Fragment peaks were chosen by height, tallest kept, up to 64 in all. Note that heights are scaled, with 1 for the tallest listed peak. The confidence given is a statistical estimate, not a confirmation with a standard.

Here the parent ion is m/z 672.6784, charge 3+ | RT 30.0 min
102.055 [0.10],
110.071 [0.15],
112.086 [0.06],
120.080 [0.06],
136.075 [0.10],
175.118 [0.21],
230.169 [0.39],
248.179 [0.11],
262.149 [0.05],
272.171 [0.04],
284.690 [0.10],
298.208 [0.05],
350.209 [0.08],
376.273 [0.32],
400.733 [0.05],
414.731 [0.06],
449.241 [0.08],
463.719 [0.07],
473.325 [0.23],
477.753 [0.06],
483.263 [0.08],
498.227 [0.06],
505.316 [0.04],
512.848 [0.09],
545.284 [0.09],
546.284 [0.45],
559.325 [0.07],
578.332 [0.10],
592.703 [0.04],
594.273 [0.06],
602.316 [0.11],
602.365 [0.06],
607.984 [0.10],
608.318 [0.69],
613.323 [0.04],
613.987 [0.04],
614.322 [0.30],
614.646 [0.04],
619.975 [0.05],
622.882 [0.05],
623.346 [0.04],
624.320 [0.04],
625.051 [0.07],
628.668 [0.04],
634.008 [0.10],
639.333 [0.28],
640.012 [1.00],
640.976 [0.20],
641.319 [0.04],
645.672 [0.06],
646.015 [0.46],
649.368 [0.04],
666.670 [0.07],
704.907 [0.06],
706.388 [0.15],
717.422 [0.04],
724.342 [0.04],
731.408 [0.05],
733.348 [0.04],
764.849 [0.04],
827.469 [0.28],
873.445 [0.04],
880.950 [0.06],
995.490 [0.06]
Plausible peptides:
- [TMT6plex]-SLEYSRGS[Phospho]PQNIISR	95%
Molecular formula: C80[13C]4H140N24[15N]O30P | Calculated monoisotopic mass: 2015.0040 Da | Intensity explained: 35% | Bond coverage: 6 of 14 | Source protein: SLAIN motif-containing protein 2 isoform X1 (slain2, A0A8M3AW67) | Location: 394-408 | Taxon: Danio rerio | Precursor neutral mass: 2015.013 Da
Peak labels: prec-98(3+) 640.012, b8-98(2+) 546.284, intact tag 230.169, y7 827.469, y1 175.118, imm. Y 136.075, imm. E 102.055, b6(2+) 483.263, prec-18(3+) 666.670, b3 559.325, imm. R-17 112.086, y2 262.149, b11(2+) 764.849

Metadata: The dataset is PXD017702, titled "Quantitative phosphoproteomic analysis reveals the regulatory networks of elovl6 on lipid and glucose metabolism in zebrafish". Species: Danio rerio. The sample: material: liver; extract: IMAC phosphopeptide enrichment; tmt mix: wild type and elovl6 knockout livers. Enzyme used for proteolysis: trypsin. Fragmentation was carried out by HCD, with Q Exactive Plus as the instrument.